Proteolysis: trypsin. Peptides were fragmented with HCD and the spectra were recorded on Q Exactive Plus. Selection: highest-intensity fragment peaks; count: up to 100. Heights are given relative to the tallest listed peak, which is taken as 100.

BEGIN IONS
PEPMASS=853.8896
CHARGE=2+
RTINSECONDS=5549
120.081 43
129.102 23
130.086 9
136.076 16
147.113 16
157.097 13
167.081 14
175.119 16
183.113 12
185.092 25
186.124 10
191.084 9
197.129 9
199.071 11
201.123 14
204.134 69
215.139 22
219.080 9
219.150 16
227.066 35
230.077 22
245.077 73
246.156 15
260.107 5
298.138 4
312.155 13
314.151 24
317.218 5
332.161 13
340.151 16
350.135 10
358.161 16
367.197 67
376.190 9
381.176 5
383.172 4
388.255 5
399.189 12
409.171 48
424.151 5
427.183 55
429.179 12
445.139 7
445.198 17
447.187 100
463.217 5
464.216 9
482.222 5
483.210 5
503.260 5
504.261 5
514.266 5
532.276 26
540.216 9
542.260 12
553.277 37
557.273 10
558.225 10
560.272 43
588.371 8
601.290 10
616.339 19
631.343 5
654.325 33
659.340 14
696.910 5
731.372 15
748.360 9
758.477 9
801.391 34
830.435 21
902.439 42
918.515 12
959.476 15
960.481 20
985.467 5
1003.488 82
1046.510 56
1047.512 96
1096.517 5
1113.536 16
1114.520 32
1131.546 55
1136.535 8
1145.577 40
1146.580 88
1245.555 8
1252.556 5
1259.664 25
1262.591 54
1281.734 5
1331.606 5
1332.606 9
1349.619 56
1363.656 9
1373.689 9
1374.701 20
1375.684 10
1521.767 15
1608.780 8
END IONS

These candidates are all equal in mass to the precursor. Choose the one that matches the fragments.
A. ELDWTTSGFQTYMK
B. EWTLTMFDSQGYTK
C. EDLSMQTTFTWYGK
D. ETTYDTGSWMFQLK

Answer: C
b and y ions matched: 4 for A, 1 for B, 14 for C and 2 for D.

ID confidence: 0.99
Fragment annotation: 120.081 = imm F | 129.102 = y1-H2O | 130.086 = y1-NH3 | 136.076 = imm Y | 147.113 = y1 | 183.113 = LS-H2O internal | 186.124 = y2-H2O | 191.084 = SM-CO internal | 201.123 = LS internal | 204.134 = y2 | 219.080 = SM internal | 227.066 = b2-H2O | 245.077 = b2 | 260.107 = MQ internal | 314.151 = LSM-H2O internal | 332.161 = LSM internal | 340.151 = b3-H2O | 358.161 = b3 | 367.197 = y3 | 427.183 = b4-H2O | 445.198 = b4 | 553.277 = y4 | 557.273 = y9-H2O^2 | 558.225 = b5-H2O | 654.325 = y5 | 801.391 = y6 | 902.439 = y7 | 1003.488 = y8 | 1113.536 = y9-H2O | 1114.520 = y9-NH3 | 1131.546 = y9 | 1245.555 = y10-NH3 | 1262.591 = y10 | 1331.606 = y11-H2O | 1332.606 = y11-H2O M+1 | 1349.619 = y11